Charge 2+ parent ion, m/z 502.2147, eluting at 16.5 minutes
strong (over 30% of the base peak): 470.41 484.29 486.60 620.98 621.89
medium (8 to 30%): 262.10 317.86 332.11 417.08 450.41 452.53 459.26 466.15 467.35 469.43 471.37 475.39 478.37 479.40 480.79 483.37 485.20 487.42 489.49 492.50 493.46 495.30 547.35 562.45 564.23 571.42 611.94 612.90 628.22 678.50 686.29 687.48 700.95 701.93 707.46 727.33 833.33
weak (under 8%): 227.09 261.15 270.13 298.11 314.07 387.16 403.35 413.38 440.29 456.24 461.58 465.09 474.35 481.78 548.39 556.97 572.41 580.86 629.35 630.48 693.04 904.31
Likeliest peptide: VAM[Oxidation]M[Oxidation]YNDK, 0.90
PTMs: oxidation on M3 and oxidation on M4; Formula: C41H66N10O15S2; Mass error: -0.2 ppm; Share of listed intensity explained: 12%; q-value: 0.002; Source protein: UPF0182 protein Rv3193c (Rv3193c, P9WFL3); Organism: Mycobacterium tuberculosis; Measured neutral mass: 1002.415 Da; Stretches of unproven order: D7-K8
Labelled peaks: {"493.46": "precursor-H2O²⁺", "262.10": "y2", "833.33": "y6", "686.29": "y5", "628.22": "b5", "270.13": "y4²⁺", "629.35": "b5 M+1", "904.31": "y7", "465.09": "b4"}

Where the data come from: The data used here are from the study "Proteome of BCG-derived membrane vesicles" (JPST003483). Sample from Mycobacterium tuberculosis variant bovis BCG. The proteomes of membrane vesicles (extracellular vesicles) from Mycobacterium bovis BCG were compared between two culture conditions: static culture in Sauton's medium, used for vaccine production, and planktonic culture in Mueller-Hinton II broth. Two samples came from each condition. Sample conditions: strain: BCG; material: membrane vesicles; extract: SDS-PAGE in-gel tryptic digest. Proteolysis was carried out with trypsin. These spectra were measured on LTQ Orbitrap Velos Pro. Fragment tolerance: 0.5 m/z.